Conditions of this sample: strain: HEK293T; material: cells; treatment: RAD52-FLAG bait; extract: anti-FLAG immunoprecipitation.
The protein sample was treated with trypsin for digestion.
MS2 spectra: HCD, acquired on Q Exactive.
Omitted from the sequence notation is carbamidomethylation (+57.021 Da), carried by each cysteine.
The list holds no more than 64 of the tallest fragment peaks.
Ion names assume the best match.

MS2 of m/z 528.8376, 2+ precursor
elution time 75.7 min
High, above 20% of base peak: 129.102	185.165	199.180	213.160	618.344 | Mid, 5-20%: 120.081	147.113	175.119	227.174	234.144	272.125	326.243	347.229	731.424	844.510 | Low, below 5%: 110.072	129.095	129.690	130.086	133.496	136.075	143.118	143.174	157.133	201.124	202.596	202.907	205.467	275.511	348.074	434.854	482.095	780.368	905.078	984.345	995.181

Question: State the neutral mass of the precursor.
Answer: 1055.661 Da, calculated as (m/z − 1.00728) × 2.

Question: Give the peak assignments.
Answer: 147.113: y1 +K, 234.144: y2 +S, 347.229: y3 +L, 618.344: y6 +GVD, 731.424: y7 +L, 844.510: y8 +L, 213.160: b2 +LV, 326.243: b3 +L, 129.102: y1-H2O, 130.086: y1-NH3, 185.165: a2, 199.180: internal-LL-CO, 201.124: internal-LS, 227.174: internal-LL, 272.125: internal-GVD

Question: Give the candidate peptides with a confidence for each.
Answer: LVLLGVDLSK, almost certain, 99%

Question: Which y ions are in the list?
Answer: y1, y2, y3, y6, y7 and y8.

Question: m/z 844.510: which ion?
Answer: The annotation at m/z 844.510 is y8, which stands for the last 8 residues (LLGVDLSK), charge 1+.

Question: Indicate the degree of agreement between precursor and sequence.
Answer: The deviation from the calculated m/z of 528.8368 is +1.5 ppm.